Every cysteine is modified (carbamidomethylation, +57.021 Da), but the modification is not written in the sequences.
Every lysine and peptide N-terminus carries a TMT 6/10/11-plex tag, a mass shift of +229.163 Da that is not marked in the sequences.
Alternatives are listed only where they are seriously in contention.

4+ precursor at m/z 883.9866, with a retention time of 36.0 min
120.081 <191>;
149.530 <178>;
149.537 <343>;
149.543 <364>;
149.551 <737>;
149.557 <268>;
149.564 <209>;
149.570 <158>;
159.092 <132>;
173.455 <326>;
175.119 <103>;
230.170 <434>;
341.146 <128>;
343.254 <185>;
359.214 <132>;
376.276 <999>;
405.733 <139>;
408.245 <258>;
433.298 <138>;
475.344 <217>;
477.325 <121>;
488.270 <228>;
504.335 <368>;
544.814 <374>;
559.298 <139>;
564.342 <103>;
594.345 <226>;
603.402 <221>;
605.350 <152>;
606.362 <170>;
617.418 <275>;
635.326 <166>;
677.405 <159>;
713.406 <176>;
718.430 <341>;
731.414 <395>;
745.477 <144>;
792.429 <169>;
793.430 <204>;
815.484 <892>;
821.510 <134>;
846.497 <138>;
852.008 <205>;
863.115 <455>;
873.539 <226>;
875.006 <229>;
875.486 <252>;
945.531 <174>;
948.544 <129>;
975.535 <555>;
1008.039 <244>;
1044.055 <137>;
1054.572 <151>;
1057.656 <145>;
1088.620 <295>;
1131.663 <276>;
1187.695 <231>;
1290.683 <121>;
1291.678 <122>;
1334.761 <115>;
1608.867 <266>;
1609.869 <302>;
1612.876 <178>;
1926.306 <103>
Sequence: TAELSPFIVFIAPTDQGTQTEALQQLQK
Probability: 0.90
Calculated mass: 3531.9230 Da; Error: -1.6 ppm; Explained intensity: 30%; Backbone bonds with an ion: 12 of 27; Protein: 55 kDa erythrocyte membrane protein (MPP1, Q00013); Observed mass: 3531.917 Da; Order taken from the database: T1-S5, P6-F7, I11-A12, P13-E21, A22-L23
Assigned peaks: y1 376.276 | y2 504.335 | y3 617.418 | y4 745.477 | y5 873.539 | y7 1057.656 | y16(2+) 1008.039 | b5 731.414 | b7 975.535 | b8 1088.620 | b9 1187.695 | b10 1334.761 | b5-18 713.406 | F immonium 120.081 | tag ion 230.170

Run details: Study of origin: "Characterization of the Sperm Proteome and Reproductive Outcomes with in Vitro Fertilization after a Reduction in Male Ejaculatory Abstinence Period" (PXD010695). Source organism: Homo sapiens. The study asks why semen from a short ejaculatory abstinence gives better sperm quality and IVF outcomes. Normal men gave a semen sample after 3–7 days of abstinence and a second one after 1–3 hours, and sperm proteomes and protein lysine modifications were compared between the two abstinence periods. Experimental condition: material: sperm from semen; clinical group: normal. The sample was digested using trypsin. Spectra were acquired by HCD fragmentation; the instrument was Orbitrap Fusion.